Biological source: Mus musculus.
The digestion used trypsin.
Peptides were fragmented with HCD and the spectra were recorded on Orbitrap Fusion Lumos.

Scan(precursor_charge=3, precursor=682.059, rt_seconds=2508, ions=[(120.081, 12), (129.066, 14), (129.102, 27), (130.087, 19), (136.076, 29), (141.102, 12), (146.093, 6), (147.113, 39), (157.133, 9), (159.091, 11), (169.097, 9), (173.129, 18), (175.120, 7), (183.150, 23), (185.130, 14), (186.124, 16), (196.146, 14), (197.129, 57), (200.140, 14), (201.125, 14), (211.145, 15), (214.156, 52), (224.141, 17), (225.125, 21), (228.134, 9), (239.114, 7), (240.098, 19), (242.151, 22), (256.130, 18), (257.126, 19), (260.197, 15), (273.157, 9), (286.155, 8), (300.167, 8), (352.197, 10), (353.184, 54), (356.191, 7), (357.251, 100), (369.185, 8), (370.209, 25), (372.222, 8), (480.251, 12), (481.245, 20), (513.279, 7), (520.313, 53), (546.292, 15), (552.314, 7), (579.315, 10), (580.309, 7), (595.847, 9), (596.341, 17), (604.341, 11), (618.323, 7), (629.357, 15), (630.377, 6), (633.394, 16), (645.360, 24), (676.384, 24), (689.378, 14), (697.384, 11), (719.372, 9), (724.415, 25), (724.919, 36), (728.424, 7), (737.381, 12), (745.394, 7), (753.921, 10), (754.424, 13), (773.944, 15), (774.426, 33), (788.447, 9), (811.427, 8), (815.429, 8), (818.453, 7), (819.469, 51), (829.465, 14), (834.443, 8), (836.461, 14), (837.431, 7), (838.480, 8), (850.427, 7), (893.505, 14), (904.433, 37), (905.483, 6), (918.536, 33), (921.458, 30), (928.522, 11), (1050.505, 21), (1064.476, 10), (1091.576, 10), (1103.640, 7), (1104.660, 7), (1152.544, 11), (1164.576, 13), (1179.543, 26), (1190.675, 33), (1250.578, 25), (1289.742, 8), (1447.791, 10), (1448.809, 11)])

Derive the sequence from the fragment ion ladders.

The neutral mass is 2043.155 Da for the 3+ precursor at m/z 682.059.

Reading from the C-terminal end, the y series starts at water plus a proton (19.018):
y1 147.113: +128.095 = K
y2 260.197: +113.084 = L/I
y3 357.251: +97.054 = P
y4 520.313: +163.062 = Y
y5 633.394: +113.081 = L/I
y6 819.469: +186.075 = W
y7 918.536: +99.067 = V
y8 1103.640: +185.104 = K(+57.02)
y9 1190.675: +87.035 = S
y10 1289.742: +99.067 = V
Step from the final y ion to the whole peptide (MH+): 754.42 = a gap, not read here

b-ion ladder, read starting at the N-terminus, from a single proton (1.007):
b2 242.151: +241.144 = a mass that would fit L/I + Q
b3 370.209: +128.058 = Q

From b 370.209, y 1289.742 and the neutral mass: 385.22 = a gap, not read here

Combined: (241.144 Da)Q(385.22 Da)VSK(+57.02)VWLYPLK. These steps give only the mass of each gap. Leu and Ile weigh the same, so both are written L.

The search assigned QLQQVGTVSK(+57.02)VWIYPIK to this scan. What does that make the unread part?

QL accounts for the 241.144 gap (calc. 241.143).
QVGT accounts for the 385.22 gap (calc. 385.196).
The whole peptide comes to 2043.152 Da, against 2043.155 measured.

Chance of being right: 0.90
Peak assignments: y(1)-18 at 129.102; y(1)-17 at 130.087; imm(Y) at 136.076; y(1) at 147.113; imm(W) at 159.091; internal PI-28 at 183.150; internal QV-28 at 200.140; internal PI at 211.145; a(2) at 214.156; b(2)-18 at 224.141; b(2)-17 at 225.125; internal QV at 228.134; b(2) at 242.151; y(2) at 260.197; internal VW at 286.155; internal WI at 300.167; b(3)-18 at 352.197; b(3)-17 at 353.184; internal QQV at 356.191; y(3) at 357.251; b(3) at 370.209; internal VSK(+57.02) at 372.222; b(4)-18 at 480.251; b(4)-17 at 481.245; y(4) at 520.313; b(5)-18 at 579.315; b(5)-17 at 580.309; y(9)^2+ at 595.847; b(11)-18^2+ at 604.341; y(5) at 633.394; precursor-17^3+ at 676.384; b(12)-18^2+ at 697.384; y(12)^2+ at 724.415; y(12)^2+ M+1 at 724.919; b(7)-18 at 737.381; b(13)-18^2+ at 753.921; b(13)-17^2+ at 754.424; y(13)^2+ at 773.944; y(6) at 819.469; y(14)-17^2+ at 829.465; b(8)-18 at 836.461; b(8)-17 at 837.431; y(15)-17^2+ at 893.505; y(7) at 918.536; y(8) at 1103.640; y(9) at 1190.675; y(10) at 1289.742